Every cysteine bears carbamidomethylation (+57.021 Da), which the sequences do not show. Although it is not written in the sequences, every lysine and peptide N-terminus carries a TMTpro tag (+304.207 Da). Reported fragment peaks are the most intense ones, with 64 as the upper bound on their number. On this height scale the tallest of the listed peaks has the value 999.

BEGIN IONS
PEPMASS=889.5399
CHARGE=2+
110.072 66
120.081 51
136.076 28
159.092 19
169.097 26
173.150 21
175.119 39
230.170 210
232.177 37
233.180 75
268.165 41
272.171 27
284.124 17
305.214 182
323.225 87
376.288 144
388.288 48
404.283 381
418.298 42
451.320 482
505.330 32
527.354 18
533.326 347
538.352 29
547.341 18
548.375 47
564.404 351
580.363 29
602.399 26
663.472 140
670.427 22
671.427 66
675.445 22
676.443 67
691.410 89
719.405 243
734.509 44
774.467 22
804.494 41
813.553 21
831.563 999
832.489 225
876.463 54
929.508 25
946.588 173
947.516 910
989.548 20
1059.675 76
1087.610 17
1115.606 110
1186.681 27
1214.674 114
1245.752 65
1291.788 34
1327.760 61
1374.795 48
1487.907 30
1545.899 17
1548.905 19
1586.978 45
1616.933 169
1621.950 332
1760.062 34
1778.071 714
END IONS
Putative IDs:
* VEWLDPAVLK (0.99)
Modified residues: only the fixed ones | Elemental formula: C72[13C]14H138N14[15N]4O21 | Bond coverage: 9 of 9 | From protein: NADH dehydrogenase [ubiquinone] 1 alpha subcomplex assembly factor 3 (NDUFAF3, A0A9F5IRL0) | Residues: 121-130 | Order not fixed by the main ion series: none
Annotated peaks: imm. W 159.092 | int. PA 169.097 | int. PAV 268.165 | int. DPA 284.124 | cleaved tag 305.214 | a1+ 376.288 | b1+ 404.283 | y1+ 451.320 | a2+ 505.330 | b2+ 533.326 | y2+ 564.404 | y3+ 663.472 | a3+ 691.410 | b3+ 719.405 | y4+ 734.509 | a4+ 804.494 | y5+ 831.563 | b4+ 832.489 | b5-H2O+ 929.508 | y6+ 946.588 | b5+ 947.516 | y7+ 1059.675 | a7+ 1087.610 | b7+ 1115.606 | a8+ 1186.681 | b8+ 1214.674 | y8+ 1245.752 | b9+ 1327.760 | y9+ 1374.795 | parent+ 1778.071

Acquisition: The sample comes from Python bivittatus. The protease here was trypsin. Tandem mass spectra were obtained on Q Exactive HF-X. Where isotope peaks gave a fragment's charge, it was converted to its singly charged m/z.